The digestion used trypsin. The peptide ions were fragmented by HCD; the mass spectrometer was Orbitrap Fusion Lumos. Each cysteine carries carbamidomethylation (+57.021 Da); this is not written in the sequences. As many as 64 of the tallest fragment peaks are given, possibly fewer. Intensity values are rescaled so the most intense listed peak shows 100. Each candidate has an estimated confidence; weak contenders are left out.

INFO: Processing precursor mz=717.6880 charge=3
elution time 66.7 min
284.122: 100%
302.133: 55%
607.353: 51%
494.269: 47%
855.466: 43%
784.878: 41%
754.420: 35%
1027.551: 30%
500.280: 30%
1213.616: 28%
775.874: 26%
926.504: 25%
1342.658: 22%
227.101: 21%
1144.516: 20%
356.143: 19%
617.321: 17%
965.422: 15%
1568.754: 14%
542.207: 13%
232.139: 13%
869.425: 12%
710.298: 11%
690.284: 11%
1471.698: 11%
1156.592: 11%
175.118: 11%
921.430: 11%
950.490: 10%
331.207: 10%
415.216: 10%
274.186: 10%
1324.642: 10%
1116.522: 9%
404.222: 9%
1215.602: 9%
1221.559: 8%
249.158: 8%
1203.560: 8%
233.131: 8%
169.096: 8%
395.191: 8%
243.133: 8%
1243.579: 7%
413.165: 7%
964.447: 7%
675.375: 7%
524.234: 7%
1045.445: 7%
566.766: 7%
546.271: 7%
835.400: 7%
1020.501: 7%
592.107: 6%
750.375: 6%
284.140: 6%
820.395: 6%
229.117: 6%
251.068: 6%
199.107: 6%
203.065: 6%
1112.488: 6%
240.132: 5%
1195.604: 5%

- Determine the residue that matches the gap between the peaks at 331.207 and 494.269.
  Gap 163.062: tyrosine (Y), residue mass 163.063.

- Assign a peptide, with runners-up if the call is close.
  DSVIPAPEEGETATFIYVGR, very strong, 99%

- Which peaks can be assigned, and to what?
  169.10 (internal PA) | 175.12 (y1) | 199.11 (internal PE-CO) | 203.07 (b2) | 227.10 (internal PE) | 232.14 (y2) | 284.12 (b3-H2O) | 302.13 (b3) | 331.21 (y3) | 356.14 (internal PEE) | 395.19 (internal PAPE) | 413.17 (internal PEEG) | 415.22 (b4) | 494.27 (y4) | 524.23 (internal PAPEE) | 542.21 (internal PEEGE) | 607.35 (y5) | 754.42 (y6) | 775.87 (y14-H2O^2+) | 784.88 (y14^2+) | 820.40 (y15^2+) | 855.47 (y7) | 926.50 (y8) | 1027.55 (y9) | 1156.59 (y10) | 1195.60 (y11-H2O) | 1213.62 (y11) | 1324.64 (y12-H2O) | 1342.66 (y12) | 1471.70 (y13) | 1568.75 (y14)

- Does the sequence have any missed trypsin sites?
  It has none.

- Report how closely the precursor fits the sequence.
  The calculated value is m/z 717.6917, and the resulting error is -5.1 ppm.

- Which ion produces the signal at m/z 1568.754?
  m/z: 1568.754 | Ion: y14 | Description: the last 14 residues (PEEGETATFIYVGR), charge 1+